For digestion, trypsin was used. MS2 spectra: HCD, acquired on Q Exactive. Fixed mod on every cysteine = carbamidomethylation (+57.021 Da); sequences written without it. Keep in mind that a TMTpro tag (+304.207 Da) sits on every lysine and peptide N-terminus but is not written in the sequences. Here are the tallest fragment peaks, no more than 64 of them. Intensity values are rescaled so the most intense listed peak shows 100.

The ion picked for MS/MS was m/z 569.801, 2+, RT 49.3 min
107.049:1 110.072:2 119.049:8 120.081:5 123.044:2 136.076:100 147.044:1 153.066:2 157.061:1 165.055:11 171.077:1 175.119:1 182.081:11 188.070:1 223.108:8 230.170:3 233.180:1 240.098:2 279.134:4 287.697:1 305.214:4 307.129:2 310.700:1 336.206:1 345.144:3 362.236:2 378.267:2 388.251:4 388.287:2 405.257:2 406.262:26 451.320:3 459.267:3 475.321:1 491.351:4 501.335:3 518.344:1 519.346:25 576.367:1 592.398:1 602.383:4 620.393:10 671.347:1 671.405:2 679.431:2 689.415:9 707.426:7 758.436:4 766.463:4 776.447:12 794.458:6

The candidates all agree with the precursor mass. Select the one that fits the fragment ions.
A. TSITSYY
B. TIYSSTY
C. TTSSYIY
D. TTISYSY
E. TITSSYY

Candidate E. The b and y ion matches total 5 for A, 3 for B, 2 for C, 4 for D and 7 for E.

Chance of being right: 0.99
Identified fragments: 136.076 -> imm(Y), 182.081 -> y1, 305.214 -> tag ion, 345.144 -> y2, 378.267 -> a1, 406.262 -> b1, 491.351 -> a2, 501.335 -> b2-H2O, 519.346 -> b2, 592.398 -> a3, 602.383 -> b3-H2O, 620.393 -> b3, 679.431 -> a4, 689.415 -> b4-H2O, 707.426 -> b4, 766.463 -> a5, 776.447 -> b5-H2O, 794.458 -> b5